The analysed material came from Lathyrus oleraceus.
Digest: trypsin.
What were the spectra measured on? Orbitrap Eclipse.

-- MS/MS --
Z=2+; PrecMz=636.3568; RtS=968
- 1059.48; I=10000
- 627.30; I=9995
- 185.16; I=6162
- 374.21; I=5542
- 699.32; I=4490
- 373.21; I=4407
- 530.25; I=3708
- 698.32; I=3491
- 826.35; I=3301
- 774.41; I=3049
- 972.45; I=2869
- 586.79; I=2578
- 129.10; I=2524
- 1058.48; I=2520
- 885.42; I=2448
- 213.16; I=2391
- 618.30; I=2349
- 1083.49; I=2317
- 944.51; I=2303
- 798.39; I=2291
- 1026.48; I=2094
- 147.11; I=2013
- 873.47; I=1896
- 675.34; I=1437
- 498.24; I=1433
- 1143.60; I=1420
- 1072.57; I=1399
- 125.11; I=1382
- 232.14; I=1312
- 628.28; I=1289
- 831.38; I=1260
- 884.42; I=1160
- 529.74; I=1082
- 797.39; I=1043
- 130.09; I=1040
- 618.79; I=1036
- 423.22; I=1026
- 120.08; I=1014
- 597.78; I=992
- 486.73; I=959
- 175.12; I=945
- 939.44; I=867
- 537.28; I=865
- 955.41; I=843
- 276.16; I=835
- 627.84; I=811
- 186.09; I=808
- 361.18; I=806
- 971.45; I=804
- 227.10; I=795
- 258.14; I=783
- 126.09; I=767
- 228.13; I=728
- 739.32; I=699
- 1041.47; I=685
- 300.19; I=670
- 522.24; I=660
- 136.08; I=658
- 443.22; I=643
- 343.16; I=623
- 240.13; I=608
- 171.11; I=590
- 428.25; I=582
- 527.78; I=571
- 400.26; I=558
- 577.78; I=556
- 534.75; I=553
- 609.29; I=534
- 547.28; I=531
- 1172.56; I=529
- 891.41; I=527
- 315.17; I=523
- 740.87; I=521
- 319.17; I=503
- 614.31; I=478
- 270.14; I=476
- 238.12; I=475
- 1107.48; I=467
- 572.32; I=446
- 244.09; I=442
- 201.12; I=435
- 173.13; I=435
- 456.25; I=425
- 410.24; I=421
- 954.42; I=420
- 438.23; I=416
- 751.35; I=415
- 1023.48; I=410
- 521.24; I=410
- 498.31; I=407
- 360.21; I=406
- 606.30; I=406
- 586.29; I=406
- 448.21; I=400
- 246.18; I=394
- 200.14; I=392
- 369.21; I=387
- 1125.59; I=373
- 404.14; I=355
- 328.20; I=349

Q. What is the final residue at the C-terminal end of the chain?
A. Arginine [R].

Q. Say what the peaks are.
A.
y1 175.12
y2 232.14
y3 319.17
y4 448.21
y5 547.28
y6 675.34
y7 774.41
y8 873.47
y9 944.51
y10 1072.57
y11 1143.60
y11 2+ 572.32
b2 200.14
b3 328.20
b5 498.31
y5-NH3 530.25
y10-H2O 2+ 527.78
y11-H2O 1125.59
p-NH3 2+ 627.84

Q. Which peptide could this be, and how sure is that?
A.
  KAQAVVQVESGR	0.99
Probably co-isolated: VLSSSVAEHEGR (2+, m/z 635.82): b2 213.16, b3 300.19, y3 361.18, y4 498.24, y6 698.32, y7 797.39, y8 884.42, y9 971.45, y10 1058.48